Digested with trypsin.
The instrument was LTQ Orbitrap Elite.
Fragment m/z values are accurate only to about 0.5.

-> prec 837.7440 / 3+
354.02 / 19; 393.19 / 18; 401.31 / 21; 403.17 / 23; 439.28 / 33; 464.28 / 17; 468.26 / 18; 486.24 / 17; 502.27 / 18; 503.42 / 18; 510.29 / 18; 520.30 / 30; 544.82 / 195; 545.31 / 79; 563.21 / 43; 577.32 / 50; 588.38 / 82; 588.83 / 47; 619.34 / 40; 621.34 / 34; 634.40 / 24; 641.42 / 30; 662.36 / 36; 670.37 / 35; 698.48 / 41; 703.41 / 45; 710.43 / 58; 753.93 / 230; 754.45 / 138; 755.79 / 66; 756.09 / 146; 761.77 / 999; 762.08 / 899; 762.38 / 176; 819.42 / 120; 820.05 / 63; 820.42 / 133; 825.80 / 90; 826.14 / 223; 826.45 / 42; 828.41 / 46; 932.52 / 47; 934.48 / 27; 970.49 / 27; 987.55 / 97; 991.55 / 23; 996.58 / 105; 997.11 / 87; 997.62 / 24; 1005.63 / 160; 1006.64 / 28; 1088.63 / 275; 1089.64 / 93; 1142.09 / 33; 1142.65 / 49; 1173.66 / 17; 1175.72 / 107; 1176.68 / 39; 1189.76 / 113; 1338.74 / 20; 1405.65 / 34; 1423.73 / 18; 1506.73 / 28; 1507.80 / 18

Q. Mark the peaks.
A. 464.28 = y4+; 439.28 = y7++; 991.55 = y9+; 1088.63 = y10+; 544.82 = y10++; 1175.72 = y11+; 588.38 = y11++; 1338.74 = y12+; 1506.73 = y14+; 753.93 = y14++; 932.52 = y18++; 996.58 = y20++; 1142.09 = y23++; 761.77 = y23+++; 520.30 = b5+; 1005.63 = b11+; 1173.66 = b13+; 1423.73 = b15+; 1405.65 = b15-H2O+; 703.41 = b15-H2O++; 819.42 = a9+; 987.55 = b11-H2O+ or y20-H2O++; 1006.64 = b11+ M+1; 1089.64 = y10+ M+1; 1176.68 = y11+ M+1; 1507.80 = y14+ M+1

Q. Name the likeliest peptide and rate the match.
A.
  EVPGHGAAQSAPAYSPGGHYLAFAR	99%

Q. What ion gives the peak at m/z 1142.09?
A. The annotation at m/z 1142.09 is y23++, which stands for the last 23 residues (PGHGAAQSAPAYSPGGHYLAFAR), charge 2+.

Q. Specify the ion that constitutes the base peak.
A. Identity of m/z 761.77: y23+++ - the last 23 residues (PGHGAAQSAPAYSPGGHYLAFAR), charge 3+.